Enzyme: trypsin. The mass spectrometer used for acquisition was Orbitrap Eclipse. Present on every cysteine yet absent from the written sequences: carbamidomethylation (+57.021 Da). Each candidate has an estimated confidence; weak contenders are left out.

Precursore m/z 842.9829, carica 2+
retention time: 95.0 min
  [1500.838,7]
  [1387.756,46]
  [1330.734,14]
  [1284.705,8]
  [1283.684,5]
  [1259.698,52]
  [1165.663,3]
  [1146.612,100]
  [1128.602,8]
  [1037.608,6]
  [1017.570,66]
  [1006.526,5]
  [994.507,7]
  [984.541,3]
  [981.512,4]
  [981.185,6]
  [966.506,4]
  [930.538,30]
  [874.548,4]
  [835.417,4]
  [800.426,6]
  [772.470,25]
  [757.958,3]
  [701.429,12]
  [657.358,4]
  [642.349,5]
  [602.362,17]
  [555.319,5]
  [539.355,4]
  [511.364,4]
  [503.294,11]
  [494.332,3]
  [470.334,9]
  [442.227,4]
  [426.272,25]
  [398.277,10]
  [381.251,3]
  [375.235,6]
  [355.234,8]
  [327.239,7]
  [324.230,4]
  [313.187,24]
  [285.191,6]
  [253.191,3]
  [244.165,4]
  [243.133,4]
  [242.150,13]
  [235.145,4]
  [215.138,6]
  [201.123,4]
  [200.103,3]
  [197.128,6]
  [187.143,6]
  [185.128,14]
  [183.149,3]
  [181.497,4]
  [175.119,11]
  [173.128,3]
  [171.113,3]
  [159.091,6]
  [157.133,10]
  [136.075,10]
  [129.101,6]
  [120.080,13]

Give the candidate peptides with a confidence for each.
ALIGAIESSAAVVQSLR (confidence 99%)

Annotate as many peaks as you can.
157.13 is a2, 171.11 is internal-IG, 173.13 is internal-SL-CO, 175.12 is y1, 185.13 is b2, 201.12 is internal-SL, 215.14 is internal-IE-CO, 242.15 is internal-IGA, 243.13 is internal-IE, 327.24 is a4, 355.23 is b4, 375.24 is y3, 398.28 is a5, 426.27 is b5, 503.29 is y4, 511.36 is a6, 539.36 is b6, 602.36 is y5, 657.36 is y13-NH3(2+), 701.43 is y6, 772.47 is y7, 930.54 is y9, 984.54 is b11, 1017.57 is y10, 1128.60 is y11-H2O, 1146.61 is y11, 1259.70 is y12, 1330.73 is y13, 1387.76 is y14, 1500.84 is y15